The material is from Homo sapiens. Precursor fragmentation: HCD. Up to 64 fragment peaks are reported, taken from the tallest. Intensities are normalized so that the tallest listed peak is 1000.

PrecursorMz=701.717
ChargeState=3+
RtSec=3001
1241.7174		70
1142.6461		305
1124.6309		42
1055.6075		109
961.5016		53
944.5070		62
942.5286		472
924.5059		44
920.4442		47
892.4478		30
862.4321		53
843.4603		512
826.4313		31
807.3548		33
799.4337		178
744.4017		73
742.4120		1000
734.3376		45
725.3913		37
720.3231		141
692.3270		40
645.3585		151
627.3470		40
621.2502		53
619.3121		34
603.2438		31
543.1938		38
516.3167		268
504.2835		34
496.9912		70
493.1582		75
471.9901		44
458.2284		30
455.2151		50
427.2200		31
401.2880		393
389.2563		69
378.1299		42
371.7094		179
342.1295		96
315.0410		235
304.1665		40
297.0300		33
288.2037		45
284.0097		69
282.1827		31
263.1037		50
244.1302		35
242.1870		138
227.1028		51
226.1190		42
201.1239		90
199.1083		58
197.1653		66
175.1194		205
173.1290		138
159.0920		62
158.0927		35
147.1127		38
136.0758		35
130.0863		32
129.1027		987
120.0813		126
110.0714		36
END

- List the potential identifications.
  IKFDDDKVSIVTPEDILR
Confidence: secure

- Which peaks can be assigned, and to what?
  y6+ 742.4120; y7+ 843.4603; y8+ 942.5286; y3+ 401.2880; y10+ 1142.6461; y4+ 516.3167; y1+ 175.1194; y6++ 371.7094; y5+ 645.3585; b2+ 242.1870; SI-CO internal 173.1290; immonium F 120.0813; y9+ 1055.6075; PED internal 342.1295; SI internal 201.1239; FDDD internal 493.1582; y11+ 1241.7174; b3+ 389.2563; TP internal 199.1083; b7+ 862.4321; b8+ 961.5016; PE internal 227.1028; PEDI internal 455.2151; FD internal 263.1037; y2+ 288.2037; b6+ 734.3376; FDD internal 378.1299; y10-H2O+ 1124.6309; y5-H2O+ 627.3470; y6-NH3+ 725.3913; y1-NH3+ 158.0927; b4-NH3++ 244.1302; b5+ 619.3121; b4+ 504.2835; VTPE internal 427.2200; y7-NH3+ 826.4313; DDKV internal 458.2284

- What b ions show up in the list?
  b2, b3, b4, b5, b6, b7 and b8.